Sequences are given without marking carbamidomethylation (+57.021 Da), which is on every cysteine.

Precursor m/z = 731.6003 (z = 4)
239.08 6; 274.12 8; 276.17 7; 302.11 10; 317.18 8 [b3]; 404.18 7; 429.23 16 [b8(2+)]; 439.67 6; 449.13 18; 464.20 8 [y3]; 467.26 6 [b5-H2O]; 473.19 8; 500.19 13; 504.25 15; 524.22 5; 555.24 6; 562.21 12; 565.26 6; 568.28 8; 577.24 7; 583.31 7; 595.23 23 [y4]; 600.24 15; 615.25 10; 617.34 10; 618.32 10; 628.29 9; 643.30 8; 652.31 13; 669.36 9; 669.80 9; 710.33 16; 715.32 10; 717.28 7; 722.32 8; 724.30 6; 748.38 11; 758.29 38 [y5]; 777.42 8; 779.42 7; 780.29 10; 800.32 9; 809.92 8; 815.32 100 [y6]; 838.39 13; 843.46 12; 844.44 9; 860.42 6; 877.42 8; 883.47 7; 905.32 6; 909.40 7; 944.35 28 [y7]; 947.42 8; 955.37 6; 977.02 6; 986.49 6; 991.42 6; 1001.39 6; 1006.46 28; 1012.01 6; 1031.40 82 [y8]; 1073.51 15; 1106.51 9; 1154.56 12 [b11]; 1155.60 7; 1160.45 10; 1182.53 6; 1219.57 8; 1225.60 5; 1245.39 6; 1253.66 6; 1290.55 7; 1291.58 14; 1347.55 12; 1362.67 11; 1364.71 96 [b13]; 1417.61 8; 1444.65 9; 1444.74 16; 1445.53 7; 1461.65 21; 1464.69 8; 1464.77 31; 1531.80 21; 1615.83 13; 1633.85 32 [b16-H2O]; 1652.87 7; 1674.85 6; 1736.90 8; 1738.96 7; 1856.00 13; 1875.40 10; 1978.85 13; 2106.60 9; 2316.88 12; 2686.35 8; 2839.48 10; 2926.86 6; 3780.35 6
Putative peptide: TKSPAEDKPEAPLVSTLQSEGYMCER
Reliability: 90%
Modifications: only the fixed ones
Molecular formula: C123H199N33O45S2
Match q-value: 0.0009
Order not fixed by the main ion series: T1-S3, P4-K8, P9-A11, P12-L13, V14-Q18, C24-R26

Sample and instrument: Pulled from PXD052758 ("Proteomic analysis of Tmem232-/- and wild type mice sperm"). The sample was obtained from Mus musculus. The study asks how loss of the transmembrane protein TMEM232 causes immotile, malformed sperm and male infertility in mice. Sperm from caudal epididymides of three Tmem232 knockout and three wild-type adult mice were compared by TMT-labelled quantitative proteomics. Peptides were produced with trypsin as the protease. What were the spectra measured on? timsTOF Pro. Multiply charged fragments may be listed at their singly charged m/z, since the data were charge-deconvoluted.